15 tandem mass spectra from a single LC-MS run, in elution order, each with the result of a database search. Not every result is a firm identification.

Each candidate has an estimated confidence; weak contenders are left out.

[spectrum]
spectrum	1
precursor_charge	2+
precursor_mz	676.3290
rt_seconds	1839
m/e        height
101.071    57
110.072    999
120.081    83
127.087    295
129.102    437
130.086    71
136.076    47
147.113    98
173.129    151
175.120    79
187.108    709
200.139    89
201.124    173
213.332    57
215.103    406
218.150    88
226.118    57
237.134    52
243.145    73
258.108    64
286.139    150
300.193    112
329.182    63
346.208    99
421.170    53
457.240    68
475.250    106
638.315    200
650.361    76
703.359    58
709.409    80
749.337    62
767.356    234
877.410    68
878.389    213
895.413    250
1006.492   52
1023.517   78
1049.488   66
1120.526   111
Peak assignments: 187.11 [a2] | 129.10 [y1-H2O] | 215.10 [b2] | 895.41 [y7] | 767.36 [y6] | 878.39 [y7-NH3] | 638.32 [y5] | 201.12 [y2-NH3] | 286.14 [b3] | 1120.53 [y9-NH3] | 475.25 [y4] | 346.21 [y3] | 147.11 [y1] | 200.14 [y2-H2O] | 218.15 [y2] | 243.15 [AK[+43.0058] internal] | 130.09 [y1-NH3] | 877.41 [b7] | 457.24 [b4] | 1049.49 [y8-NH3] | 258.11 [QE internal] | 329.18 [y3-NH3] | 101.07 [imm Q] | 421.17 [QEY internal] | 136.08 [imm Y]
Proposed peptide: DVAK[+43.0058]QEYEQAK [90%]
Formula: C57H90N16O22; Calculated mass: 1350.6416 Da; Neutral mass: 1350.643 Da

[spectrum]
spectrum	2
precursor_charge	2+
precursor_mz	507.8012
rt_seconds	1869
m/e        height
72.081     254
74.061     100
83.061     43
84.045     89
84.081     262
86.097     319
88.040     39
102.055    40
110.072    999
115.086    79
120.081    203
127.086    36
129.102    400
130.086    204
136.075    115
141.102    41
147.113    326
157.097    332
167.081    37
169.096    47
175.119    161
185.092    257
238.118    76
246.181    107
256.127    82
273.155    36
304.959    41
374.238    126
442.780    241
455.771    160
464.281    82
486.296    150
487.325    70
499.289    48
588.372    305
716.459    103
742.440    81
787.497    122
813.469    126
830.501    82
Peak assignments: 129.10 [y1-H2O] | 157.10 [a2] | 147.11 [y1] | 86.10 [imm L/I] | 588.37 [y6] | 84.08 [imm K-NH3] | 185.09 [b2] | 72.08 [imm V] | 130.09 [y1-NH3] | 455.77 [y9-NH3^2] | 813.47 [y8-NH3] | 374.24 [y4] | 246.18 [y2] | 74.06 [imm T] | 830.50 [y8] | 464.28 [y9^2] | 256.13 [b3] | 742.44 [y7-NH3] | 238.12 [b3-H2O] | 487.33 [y5] | 499.29 [precursor-NH3^2] | 169.10 [PA internal] | 141.10 [PA-CO internal] | 167.08 [b2-H2O] | 273.16 [K[+43.0058]T internal]
Proposed peptide: SPAK[+43.0058]TLGAVK [90%]
Formula: C44H79N13O14; Calculated mass: 1013.5869 Da; Neutral mass: 1013.588 Da

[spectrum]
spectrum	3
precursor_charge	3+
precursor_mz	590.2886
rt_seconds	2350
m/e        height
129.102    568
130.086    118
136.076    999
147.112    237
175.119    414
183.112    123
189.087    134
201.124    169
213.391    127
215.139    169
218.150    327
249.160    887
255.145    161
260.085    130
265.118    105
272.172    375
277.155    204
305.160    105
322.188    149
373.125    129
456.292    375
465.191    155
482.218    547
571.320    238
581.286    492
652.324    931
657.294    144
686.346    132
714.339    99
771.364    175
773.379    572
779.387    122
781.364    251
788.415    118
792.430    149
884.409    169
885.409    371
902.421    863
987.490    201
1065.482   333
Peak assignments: 175.12 [y1] | 987.49 [y9] | 201.12 [b2] | 183.11 [b2-H2O]
Proposed peptide: ISAENEHGVGEPIEMR via the M+1 peak [50%]; else MDPC[+57.0215]RFVAVTSTNAAK via the M+1 peak [10%]
Neutral mass: 1767.844 Da (M+1 peak)

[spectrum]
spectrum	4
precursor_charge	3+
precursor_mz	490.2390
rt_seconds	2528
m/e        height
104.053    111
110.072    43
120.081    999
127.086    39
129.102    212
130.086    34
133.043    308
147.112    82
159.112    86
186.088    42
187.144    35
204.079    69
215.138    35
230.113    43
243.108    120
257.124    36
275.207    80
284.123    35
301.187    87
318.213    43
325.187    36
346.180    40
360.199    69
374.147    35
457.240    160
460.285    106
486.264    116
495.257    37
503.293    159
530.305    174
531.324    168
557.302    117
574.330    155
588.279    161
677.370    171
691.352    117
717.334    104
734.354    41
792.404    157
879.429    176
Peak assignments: 120.08 [imm F] | 133.04 [imm C(cam)] | 129.10 [y1-H2O] | 588.28 [b5] | 457.24 [b4] | 503.29 [y4] | 574.33 [y5] | 243.11 [QN internal] | 557.30 [y5-NH3] | 486.26 [y4-NH3] | 104.05 [imm M] | 717.33 [b6-H2O] | 301.19 [y2-NH3] | 147.11 [y1] | 230.11 [TQ internal] | 318.21 [y2] | 186.09 [GQ internal] | 734.35 [y6] | 257.12 [AGQ internal] | 325.19 [b3-H2O] | 187.14 [a2] | 215.14 [b2] | 374.15 [QNM internal] | 130.09 [y1-NH3]
Proposed peptide: LTQNMFC[+57.0215]AGQK[+43.0058]K [90%]
Formula: C61H101N19O19S2; Calculated mass: 1467.6963 Da; Neutral mass: 1467.695 Da

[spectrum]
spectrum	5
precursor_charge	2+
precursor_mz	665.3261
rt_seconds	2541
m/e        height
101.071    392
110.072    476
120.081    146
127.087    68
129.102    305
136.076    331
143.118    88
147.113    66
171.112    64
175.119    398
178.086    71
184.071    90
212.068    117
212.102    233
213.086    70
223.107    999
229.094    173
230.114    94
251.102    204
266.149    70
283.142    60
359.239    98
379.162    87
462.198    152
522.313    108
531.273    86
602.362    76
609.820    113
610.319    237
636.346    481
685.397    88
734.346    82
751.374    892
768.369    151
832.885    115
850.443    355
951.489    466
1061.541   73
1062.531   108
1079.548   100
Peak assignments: 223.11 [a2] | 751.37 [y6] | 636.35 [y5] | 951.49 [y8] | 175.12 [y1] | 101.07 [imm Q] | 850.44 [y7] | 136.08 [imm Y] | 212.10 [QT-H2O internal] | 251.10 [b2] | 462.20 [b4-H2O] | 1062.53 [y9-NH3] | 1079.55 [y9] | 359.24 [y3] | 230.11 [QT internal] | 379.16 [b3] | 531.27 [y9-H2O^2] | 734.35 [y6-NH3] | 1061.54 [y9-H2O]
Proposed peptide: SYQTVN[+0.9840]NYAIR [98%]
Formula: C58H88N16O20; Calculated mass: 1328.6361 Da; Neutral mass: 1328.638 Da

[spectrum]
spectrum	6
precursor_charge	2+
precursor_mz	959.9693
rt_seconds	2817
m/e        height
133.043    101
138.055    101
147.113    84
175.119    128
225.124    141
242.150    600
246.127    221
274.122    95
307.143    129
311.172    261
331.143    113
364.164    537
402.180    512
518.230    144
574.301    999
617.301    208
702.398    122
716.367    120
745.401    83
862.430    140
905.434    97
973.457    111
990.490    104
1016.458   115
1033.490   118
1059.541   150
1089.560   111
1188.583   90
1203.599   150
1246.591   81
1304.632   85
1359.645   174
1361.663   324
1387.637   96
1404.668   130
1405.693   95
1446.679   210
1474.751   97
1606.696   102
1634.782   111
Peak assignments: -
Proposed peptide: unknown
Neutral mass: 1917.924 Da

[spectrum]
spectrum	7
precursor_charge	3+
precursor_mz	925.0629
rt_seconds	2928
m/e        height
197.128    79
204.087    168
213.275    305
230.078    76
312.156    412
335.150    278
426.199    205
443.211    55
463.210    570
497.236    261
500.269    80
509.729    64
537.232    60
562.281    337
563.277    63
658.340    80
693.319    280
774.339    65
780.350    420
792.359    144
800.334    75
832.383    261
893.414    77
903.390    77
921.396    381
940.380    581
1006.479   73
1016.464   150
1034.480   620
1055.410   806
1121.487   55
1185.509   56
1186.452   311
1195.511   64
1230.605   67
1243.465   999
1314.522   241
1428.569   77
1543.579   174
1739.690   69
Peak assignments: 1243.47 [y10] | 1055.41 [y8] | 1034.48 [b9] | 940.38 [y7] | 463.21 [y3] | 780.35 [y6] | 312.16 [PVD internal] | 921.40 [b8] | 562.28 [y4] | 1186.45 [y9] | 693.32 [y5] | 335.15 [y2] | 497.24 [PVDNA internal] | 1314.52 [y11] | 426.20 [PVDN internal] | 1543.58 [y13] | 1016.46 [b9-H2O] | 792.36 [b7] | 197.13 [PV internal] | 903.39 [b8-H2O] | 230.08 [DN internal] | 1739.69 [y15] | 1230.61 [b11] | 774.34 [b7-H2O]
Proposed peptide: TTC[+57.0215]GTKE[+14.0157]EIPVDNAGMDC[+57.0215]SMVQC[+57.0215]R [45%]; else TTC[+57.0215]GTK[+14.0157]EEIPVDNAGMDC[+57.0215]SMVQC[+57.0215]R [40%]
Neutral mass: 2772.167 Da

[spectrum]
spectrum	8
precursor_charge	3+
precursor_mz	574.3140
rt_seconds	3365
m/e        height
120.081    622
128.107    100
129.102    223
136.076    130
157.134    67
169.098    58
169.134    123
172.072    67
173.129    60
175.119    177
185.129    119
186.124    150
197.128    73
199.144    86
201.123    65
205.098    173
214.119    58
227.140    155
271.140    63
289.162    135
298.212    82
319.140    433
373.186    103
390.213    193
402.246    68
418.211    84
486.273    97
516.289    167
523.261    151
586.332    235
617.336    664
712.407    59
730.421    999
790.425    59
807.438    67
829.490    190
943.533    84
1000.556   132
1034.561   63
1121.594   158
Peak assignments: 120.08 [imm F] | 586.33 [y5] | 175.12 [y1] | 1121.59 [y10] | 201.12 [b2] | 1034.56 [y9] | 173.13 [a2]
Proposed peptide: ISMAPVSSTFIPEGKR via the M+1 peak [75%]
Neutral mass: 1719.920 Da (M+1 peak)

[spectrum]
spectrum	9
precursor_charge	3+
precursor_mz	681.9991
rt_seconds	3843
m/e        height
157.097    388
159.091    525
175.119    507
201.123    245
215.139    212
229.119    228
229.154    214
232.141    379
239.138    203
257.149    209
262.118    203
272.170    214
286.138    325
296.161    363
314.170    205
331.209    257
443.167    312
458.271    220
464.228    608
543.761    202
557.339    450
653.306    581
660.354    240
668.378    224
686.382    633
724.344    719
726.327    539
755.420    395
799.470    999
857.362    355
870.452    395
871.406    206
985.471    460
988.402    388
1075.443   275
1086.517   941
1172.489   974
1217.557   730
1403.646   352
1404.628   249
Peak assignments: 1086.52 [y10] | 1217.56 [y11] | 159.09 [imm W] | 175.12 [y1] | 985.47 [y9] | 755.42 [y7] | 870.45 [y8] | 157.10 [GV internal] | 232.14 [y2] | 296.16 [b3-H2O] | 1403.65 [y12] | 286.14 [GVE internal] | 331.21 [y3] | 201.12 [VE-CO internal] | 229.12 [VE internal] | 668.38 [y6] | 229.15 [a2] | 257.15 [b2] | 314.17 [b3] | 239.14 [b2-H2O] | 543.76 [y10^2]
Proposed peptide: [+42.0106]-ITGVEVWMTDDSSHLVGR [85%]
Formula: C88H138N24O30S; Calculated mass: 2042.9731 Da; Neutral mass: 2042.975 Da

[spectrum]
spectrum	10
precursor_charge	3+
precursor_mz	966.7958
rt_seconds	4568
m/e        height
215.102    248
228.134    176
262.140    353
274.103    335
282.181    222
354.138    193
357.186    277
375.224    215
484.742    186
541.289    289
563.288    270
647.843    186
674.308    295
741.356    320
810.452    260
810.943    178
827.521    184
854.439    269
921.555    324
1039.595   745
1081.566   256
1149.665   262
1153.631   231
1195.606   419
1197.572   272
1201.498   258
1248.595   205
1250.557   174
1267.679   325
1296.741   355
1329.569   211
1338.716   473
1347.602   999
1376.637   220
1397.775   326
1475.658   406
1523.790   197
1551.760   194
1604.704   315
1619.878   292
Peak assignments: -
Proposed peptide: no confident match
Neutral mass: 2897.366 Da

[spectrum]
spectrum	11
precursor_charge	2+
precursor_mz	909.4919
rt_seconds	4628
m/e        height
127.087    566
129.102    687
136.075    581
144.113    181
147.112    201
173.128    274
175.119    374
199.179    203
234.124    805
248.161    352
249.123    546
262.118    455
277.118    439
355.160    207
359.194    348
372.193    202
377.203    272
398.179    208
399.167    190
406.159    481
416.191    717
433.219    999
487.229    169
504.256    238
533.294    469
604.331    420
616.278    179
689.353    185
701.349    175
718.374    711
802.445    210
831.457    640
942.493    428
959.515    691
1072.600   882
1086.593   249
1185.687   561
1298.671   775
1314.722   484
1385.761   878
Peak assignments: 433.22 [b3] | 1072.60 [y10] | 1385.76 [y13] | 234.12 [a2] | 416.19 [b3-NH3] | 718.37 [y7] | 959.52 [y9] | 129.10 [y1-H2O] | 831.46 [y8] | 1185.69 [y11] | 1314.72 [y12] | 533.29 [y5] | 262.12 [b2] | 942.49 [y9-NH3] | 604.33 [y6] | 248.16 [y2] | 359.19 [y3-H2O] | 377.20 [y3] | 504.26 [b4] | 147.11 [y1] | 616.28 [b5-NH3] | 701.35 [y7-NH3] | 487.23 [b4-NH3]
Proposed peptide: NFK[+43.0058]AELLQLNAGVETK [90%]
Formula: C80H132N22O26; Calculated mass: 1816.9683 Da; Neutral mass: 1816.969 Da

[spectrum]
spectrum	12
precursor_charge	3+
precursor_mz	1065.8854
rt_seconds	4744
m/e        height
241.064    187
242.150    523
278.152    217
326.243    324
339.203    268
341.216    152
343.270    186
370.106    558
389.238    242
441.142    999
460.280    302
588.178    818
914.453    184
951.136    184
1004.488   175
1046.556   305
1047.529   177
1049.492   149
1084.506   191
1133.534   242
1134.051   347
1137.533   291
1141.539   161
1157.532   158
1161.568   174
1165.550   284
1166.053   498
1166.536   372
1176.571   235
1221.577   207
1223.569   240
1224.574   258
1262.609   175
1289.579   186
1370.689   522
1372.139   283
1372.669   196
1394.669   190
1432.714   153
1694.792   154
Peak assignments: 1370.69 [y25^2] | 326.24 [b3] | 1046.56 [y10] | 460.28 [y4] | 1137.53 [y21^2] | 389.24 [y3] | 1161.57 [y11]
Proposed peptide: IVLQ[+0.9840]PIQKPDRDEWGSGLDAMEAALALEK via the M+1 peak [60%]; else IVLQPIQKPDRDEWGSGLDAMEAALALEK via the M+2 peak [25%]
Neutral mass: 3194.634 Da (M+1 peak)

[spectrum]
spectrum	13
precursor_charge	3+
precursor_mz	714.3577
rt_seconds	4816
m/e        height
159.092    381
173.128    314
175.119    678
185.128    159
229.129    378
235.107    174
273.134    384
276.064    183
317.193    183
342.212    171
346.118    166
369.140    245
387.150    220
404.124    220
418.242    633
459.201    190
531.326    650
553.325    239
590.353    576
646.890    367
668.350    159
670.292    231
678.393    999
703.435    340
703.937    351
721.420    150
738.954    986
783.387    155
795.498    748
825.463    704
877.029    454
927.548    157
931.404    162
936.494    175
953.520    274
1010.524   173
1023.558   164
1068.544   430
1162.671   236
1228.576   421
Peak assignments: 678.39 [y6] | 825.46 [y7] | 175.12 [y1] | 531.33 [y5] | 418.24 [y4] | 1068.54 [y9] | 1228.58 [y10] | 229.13 [b2] | 953.52 [y8] | 670.29 [b7-NH3] | 404.12 [C[+57.0215]DQ internal] | 276.06 [C[+57.0215]D internal] | 317.19 [y3] | 936.49 [y8-NH3] | 342.21 [b3] | 346.12 [C[+57.0215]GGA internal] | 185.13 [AL internal] | 783.39 [b8-NH3]
Proposed peptide: GK[+43.0058]LC[+57.0215]GGALLC[+57.0215]DQFFITAAR [85%]
Formula: C93H149N27O27S2; Calculated mass: 2140.0558 Da; Neutral mass: 2140.051 Da

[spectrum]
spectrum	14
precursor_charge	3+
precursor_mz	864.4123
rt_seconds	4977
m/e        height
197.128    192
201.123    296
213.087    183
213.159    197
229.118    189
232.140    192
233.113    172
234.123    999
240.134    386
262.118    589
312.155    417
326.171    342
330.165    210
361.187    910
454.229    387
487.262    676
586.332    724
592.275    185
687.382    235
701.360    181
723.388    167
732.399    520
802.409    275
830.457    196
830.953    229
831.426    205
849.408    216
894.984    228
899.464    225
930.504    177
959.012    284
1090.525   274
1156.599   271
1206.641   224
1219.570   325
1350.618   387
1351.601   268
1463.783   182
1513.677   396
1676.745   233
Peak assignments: 586.33 [y5] | 487.26 [y4] | 312.16 [LDT[-18.0106] internal] | 1219.57 [y10] | 802.41 [y7] | 1090.53 [y9] | 701.36 [y6] | 930.50 [y8]
Proposed peptide: DFVLLDT[-18.0106]LYYM[+15.9949]EC[+57.0215]KTDVPNTR [15%]; else DFVLLD[-18.0106]TLYYM[+15.9949]EC[+57.0215]KTDVPNTR [10%]; else D[-18.0106]FVLLDTLYYM[+15.9949]EC[+57.0215]KTDVPNTR [10%]
Neutral mass: 2590.215 Da

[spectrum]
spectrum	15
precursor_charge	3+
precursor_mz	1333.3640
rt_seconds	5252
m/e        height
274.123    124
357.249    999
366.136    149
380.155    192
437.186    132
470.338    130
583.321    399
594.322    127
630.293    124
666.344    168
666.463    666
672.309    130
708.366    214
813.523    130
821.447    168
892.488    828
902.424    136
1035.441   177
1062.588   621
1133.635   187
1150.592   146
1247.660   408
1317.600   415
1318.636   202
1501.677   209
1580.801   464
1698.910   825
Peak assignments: 357.25 [y3] | 1698.91 [y16] | 666.46 [y6] | 1317.60 [b13] | 583.32 [PPQFI internal] | 1501.68 [b15] | 1035.44 [b10] | 902.42 [b9-H2O] | 437.19 [LC[+57.0215]Y internal] | 470.34 [y4] | 813.52 [y7] | 274.12 [LC[+57.0215] internal]
Proposed peptide: GVGNLC[+57.0215]YGVDPGQPSPPQFITLPSNSANTLTFPVIPLK via the M+2 peak [55%]
Neutral mass: 3997.070 Da (M+2 peak)

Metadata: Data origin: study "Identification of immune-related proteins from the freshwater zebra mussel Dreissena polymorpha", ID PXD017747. Sample organism: Dreissena polymorpha. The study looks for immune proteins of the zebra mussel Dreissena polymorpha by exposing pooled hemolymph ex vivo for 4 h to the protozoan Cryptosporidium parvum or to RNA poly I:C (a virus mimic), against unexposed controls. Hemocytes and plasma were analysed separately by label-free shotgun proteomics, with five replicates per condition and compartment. The digesting enzyme was trypsin. Note that the instrument was Q Exactive HF.